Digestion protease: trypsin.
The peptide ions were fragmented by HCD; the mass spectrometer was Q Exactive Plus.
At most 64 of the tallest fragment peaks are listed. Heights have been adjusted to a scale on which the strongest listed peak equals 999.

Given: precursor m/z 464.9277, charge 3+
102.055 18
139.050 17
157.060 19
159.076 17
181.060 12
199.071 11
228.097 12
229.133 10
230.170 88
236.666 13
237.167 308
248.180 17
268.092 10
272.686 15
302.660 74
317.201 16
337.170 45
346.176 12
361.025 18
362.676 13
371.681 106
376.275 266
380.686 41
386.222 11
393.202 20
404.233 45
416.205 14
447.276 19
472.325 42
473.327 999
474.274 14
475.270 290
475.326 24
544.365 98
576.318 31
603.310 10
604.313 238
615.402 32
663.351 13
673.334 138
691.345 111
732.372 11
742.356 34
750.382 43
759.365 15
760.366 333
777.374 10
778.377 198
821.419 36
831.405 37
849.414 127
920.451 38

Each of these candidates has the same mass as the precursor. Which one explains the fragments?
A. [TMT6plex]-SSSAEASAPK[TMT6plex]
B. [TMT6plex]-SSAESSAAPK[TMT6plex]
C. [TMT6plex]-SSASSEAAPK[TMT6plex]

It is B, [TMT6plex]-SSAESSAAPK[TMT6plex].

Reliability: 0.99
Labelled peaks: 102.055 -> E immonium; 159.076 -> int. SA; 230.170 -> tag ion; 237.167 -> y2++; 272.686 -> y3++; 317.201 -> b1; 376.275 -> y1; 386.222 -> b2-H2O; 404.233 -> b2; 447.276 -> a3; 473.327 -> y2; 475.270 -> b3; 544.365 -> y3; 576.318 -> a4; 604.313 -> b4; 615.402 -> y4; 663.351 -> a5; 673.334 -> b5-H2O; 691.345 -> b5; 750.382 -> a6; 760.366 -> b6-H2O; 778.377 -> b6; 821.419 -> a7; 831.405 -> b7-H2O; 849.414 -> b7; 920.451 -> b8